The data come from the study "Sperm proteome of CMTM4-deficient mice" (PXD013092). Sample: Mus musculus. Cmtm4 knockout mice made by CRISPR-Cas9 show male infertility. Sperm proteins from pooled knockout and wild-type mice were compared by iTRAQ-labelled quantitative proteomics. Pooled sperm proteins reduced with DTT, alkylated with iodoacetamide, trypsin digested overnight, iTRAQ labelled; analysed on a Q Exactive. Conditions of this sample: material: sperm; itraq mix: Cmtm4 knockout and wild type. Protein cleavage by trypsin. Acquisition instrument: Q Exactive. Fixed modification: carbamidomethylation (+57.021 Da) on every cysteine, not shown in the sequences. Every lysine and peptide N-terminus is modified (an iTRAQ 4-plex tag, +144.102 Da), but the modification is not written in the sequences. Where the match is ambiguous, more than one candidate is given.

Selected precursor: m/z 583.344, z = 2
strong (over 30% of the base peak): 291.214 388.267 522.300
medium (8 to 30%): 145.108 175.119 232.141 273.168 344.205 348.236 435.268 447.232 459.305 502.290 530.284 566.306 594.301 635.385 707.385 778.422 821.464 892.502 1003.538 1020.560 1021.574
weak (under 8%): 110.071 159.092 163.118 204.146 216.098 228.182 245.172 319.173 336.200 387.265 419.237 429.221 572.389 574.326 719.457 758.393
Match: SSQFLAPK
Match confidence: 0.99
Alternative assignments: n/a
Elemental formula: C48[13C]6H88N12[15N]2O14
Calculated mass: 1164.6746 Da
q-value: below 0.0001
From protein: START domain-containing protein 10 (Stard10, Q9JMD3)
Residues: 203-210
Measured neutral mass: 1164.673 Da
Annotated peaks: [(388.267, "y2+"), (291.214, "y1+"), (594.301, "b4+"), (447.232, "b3+"), (145.108, "cleaved tag"), (459.305, "y3+"), (707.385, "b5+"), (566.306, "a4+"), (778.422, "b6+"), (232.141, "b1+"), (419.237, "a3+"), (719.457, "y5+"), (572.389, "y4+"), (319.173, "b2+"), (204.146, "a1+"), (429.221, "b3-H2O+"), (216.098, "internal SQ")]